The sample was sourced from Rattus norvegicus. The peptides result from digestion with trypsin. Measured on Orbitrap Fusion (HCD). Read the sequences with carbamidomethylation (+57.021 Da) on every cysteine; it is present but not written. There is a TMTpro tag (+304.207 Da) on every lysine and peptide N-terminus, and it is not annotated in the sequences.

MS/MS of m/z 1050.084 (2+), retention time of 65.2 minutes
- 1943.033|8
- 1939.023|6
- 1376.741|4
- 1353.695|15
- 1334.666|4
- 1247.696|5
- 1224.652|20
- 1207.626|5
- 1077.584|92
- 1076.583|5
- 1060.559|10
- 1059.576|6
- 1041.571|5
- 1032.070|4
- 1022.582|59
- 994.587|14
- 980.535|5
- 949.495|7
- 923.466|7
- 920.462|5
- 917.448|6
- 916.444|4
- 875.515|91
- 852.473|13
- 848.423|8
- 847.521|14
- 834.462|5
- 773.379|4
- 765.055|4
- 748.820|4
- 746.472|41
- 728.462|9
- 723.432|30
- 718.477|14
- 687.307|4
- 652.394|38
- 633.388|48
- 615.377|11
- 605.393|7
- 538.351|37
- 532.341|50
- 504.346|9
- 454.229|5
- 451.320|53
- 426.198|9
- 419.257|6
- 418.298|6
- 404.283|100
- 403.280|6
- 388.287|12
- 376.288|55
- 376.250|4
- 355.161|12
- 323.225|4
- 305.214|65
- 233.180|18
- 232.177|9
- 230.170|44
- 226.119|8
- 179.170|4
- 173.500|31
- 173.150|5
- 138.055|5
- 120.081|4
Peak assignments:
- b1+, 404.28
- y7+, 1077.58
- b5+, 875.52
- whole tag, 305.21
- b6+, 1022.58
- a1+, 376.29
- y1+, 451.32
- b2+, 532.34
- b3+, 633.39
- b4+, 746.47
- y3+, 652.39
- y2+, 538.35
- y4+, 723.43
- y8+, 1224.65
- y9+, 1353.70
- a6+, 994.59
- a5+, 847.52
- a4+, 718.48
- y5+, 852.47
- int(PQE), 355.16
- b3-H2O+, 615.38
- y7-NH3+, 1060.56
- a2+, 504.35
- b4-H2O+, 728.46
- int(PQEA), 426.20
- int(PQ), 226.12
- a3+, 605.39
- y7-H2O+, 1059.58
- parent-NH3++, 1041.57
- b8+, 1247.70
- y8-NH3+, 1207.63
- y5-H2O+, 834.46
- y6+, 980.54
- imm(F), 120.08
- b9+, 1376.74
Call: VQTLEFPQEANSK (prob. 99%)
Chemical formula: C81[13C]14H153N19[15N]4O29
Matched intensity: 80%
Bonds covered: 12 of 12
From protein: small monomeric GTPase (Rab33a, D3ZCU8)
Species: Rattus norvegicus
Observed mass: 2098.153 Da
Stretches of unproven order: none